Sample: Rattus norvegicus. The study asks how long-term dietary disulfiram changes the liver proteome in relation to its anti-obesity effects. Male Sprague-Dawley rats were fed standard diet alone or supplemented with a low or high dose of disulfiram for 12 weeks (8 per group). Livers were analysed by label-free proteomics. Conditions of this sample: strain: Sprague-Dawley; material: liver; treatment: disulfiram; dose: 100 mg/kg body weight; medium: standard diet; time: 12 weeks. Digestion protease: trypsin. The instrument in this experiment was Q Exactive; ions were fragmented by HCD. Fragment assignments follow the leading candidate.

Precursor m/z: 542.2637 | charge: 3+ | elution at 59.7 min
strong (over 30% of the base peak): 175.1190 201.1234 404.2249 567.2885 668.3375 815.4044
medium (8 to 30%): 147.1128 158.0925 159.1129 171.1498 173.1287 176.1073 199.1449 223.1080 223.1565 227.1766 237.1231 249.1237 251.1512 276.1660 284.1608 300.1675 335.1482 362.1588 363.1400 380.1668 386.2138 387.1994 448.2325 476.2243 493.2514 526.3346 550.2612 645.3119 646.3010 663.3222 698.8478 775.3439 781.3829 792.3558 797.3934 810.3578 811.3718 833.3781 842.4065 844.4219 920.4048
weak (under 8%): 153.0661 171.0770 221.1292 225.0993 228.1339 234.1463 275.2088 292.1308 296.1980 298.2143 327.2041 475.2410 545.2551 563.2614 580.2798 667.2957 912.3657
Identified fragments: y1 (175.1190), y2 (276.1660), y3 (404.2249), y4 (567.2885), y5 (668.3375), y6 (815.4044), b3 (380.1668), b4 (493.2514), b5 (580.2798), y1-NH3 (158.0925), y3-H2O (386.2138), y3-NH3 (387.1994), y4-NH3 (550.2612), y6-H2O (797.3934), b2-H2O (225.0993), b3-H2O (362.1588), b3-NH3 (363.1400), b4-H2O (475.2410), b4-NH3 (476.2243), b5-NH3 (563.2614), b6-H2O (663.3222), b7-H2O (792.3558), internal-IS-CO (173.1287), internal-IS (201.1234), internal-FT-CO (221.1292), internal-HI-CO (223.1565), internal-FT (249.1237), internal-HI (251.1512), internal-YQ (292.1308)
Match: QNHISTEFTYQTR (confidence 0.99)
Formula: C70H105N21O24
Monoisotopic mass: 1623.7641 Da
Intensity explained: 66%
Bonds covered: 9 of 12
Neutral mass: 1623.769 Da
Order not shown by the fragments: Q1-H3, T6-E7